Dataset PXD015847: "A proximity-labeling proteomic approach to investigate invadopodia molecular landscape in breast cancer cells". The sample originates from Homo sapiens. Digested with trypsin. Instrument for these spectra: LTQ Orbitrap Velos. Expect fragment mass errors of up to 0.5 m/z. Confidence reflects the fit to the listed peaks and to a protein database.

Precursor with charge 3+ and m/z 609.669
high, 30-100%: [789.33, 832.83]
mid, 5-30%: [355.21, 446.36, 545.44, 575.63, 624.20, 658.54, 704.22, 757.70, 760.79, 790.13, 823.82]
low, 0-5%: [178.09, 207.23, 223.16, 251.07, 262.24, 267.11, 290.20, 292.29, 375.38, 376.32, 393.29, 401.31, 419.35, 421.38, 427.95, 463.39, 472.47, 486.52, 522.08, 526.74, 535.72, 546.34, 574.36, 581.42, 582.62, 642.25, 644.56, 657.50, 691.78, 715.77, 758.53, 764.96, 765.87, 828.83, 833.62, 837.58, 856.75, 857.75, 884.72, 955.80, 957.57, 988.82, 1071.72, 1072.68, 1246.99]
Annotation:
223.16 a2
290.20 b3-18
375.38 y3
393.29 a4
446.36 y4
486.52 b8(2+)
545.44 y5
546.34 y5 iso1
575.63 y10(2+)
581.42 b5
624.20 y11(2+)
642.25 b11(2+)
658.54 y6
691.78 b12(2+)
704.22 y12(2+)
757.70 y7
758.53 y7 iso1
760.79 y13(2+)
789.33 y14(2+)
832.83 y15(2+)
856.75 y8
857.75 y8 iso1
955.80 y9
Candidate sequences: {"YSGLC(cam)PH(cam)VVVLVATVR": "90%"}
Mods: carbamidomethylation on C5 and carbamidomethylation on H7
Calculated monoisotopic mass: 1825.9873 Da
Bonds covered: 13 of 15
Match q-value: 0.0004
From protein: C-1-tetrahydrofolate synthase, cytoplasmic (MTHFD1, P11586)
Protein positions: 687-702
Neutral mass: 1825.985 Da
Residues whose order the peaks leave open: T14-R16